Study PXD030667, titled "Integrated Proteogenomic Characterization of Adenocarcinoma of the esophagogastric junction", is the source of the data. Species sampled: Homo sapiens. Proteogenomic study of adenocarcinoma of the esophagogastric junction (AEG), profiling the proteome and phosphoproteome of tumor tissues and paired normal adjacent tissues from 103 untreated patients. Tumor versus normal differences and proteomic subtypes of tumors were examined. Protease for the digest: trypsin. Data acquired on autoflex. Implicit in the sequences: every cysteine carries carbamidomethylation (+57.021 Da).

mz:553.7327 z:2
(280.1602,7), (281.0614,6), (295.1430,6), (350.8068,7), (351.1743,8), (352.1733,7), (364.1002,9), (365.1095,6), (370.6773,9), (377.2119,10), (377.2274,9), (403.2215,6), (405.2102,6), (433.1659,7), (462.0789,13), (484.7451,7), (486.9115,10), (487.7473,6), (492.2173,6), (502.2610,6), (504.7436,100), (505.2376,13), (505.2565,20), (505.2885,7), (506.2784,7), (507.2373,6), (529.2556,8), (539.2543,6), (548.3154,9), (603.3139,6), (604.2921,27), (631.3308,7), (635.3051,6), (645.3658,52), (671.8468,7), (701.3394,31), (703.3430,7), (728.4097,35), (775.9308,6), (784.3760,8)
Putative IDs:
1) (-17.03)-QLT(+79.97)PPEGSSK, 90%
Formula: C44H72N11O20P
Theoretical neutral mass: 1105.4693 Da
Precursor neutral mass: 1105.451 Da
Identified fragments:
y5 507.24
y6 604.29
y7 701.34
y7²⁺ 351.17
y8-H3PO4 784.38
y8-NH3²⁺ 433.17
b4-H3PO4 405.21
b5-H3PO4 502.26
p-H3PO4²⁺ 504.74